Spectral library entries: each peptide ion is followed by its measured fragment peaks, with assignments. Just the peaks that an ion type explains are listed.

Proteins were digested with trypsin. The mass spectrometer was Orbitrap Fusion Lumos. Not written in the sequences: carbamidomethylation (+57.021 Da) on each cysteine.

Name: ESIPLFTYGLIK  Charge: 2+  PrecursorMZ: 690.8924
120.080 3 immonium F
129.102 5 y1-H2O
130.086 2 y1-NH3
147.112 9 y1
183.149 30 int. IP-CO
189.087 6 a2
199.071 21 b2-H2O
211.144 19 int. IP
217.082 14 b2
260.197 10 y2
312.155 10 b3-H2O
334.175 2 int. YGL
358.212 5 int. PLF
373.283 2 y3
409.209 3 b4-H2O
412.183 3 int. FTY
430.302 10 y4
435.225 4 int. TYGL
459.261 4 int. PLFT
469.210 2 int. FTYG
593.368 9 y5
679.343 5 int. PLFTYG
694.410 20 y6
841.480 58 y7
954.562 26 y8
1051.618 100 y9
Posterior probability: 99%

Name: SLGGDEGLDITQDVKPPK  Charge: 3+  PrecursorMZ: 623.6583
129.102 6 y1-H2O
147.112 3 y1
173.128 100 a2
201.123 16 b2
230.076 7 int. GGD
244.165 9 y2
245.076 5 int. DE
258.144 3 b3
286.139 2 int. GLD
302.097 5 int. GDE
323.207 3 y3-H2O
341.217 55 y3
343.158 3 int. QDV
345.139 2 int. TQD
359.119 4 int. GGDE
444.208 5 int. TQDV
456.761 2 y8^2+
469.312 9 y4
568.376 3 y5
683.402 4 y6
720.378 3 y13^2+
729.330 3 b8
794.440 2 y7-NH3
811.463 5 y7
825.910 2 y16-H2O^2+
844.368 2 b9
912.514 22 y8
1025.598 7 y9
1140.621 21 y10
1253.702 2 y11
1310.725 9 y12
1668.837 25 y16
Posterior probability: 99%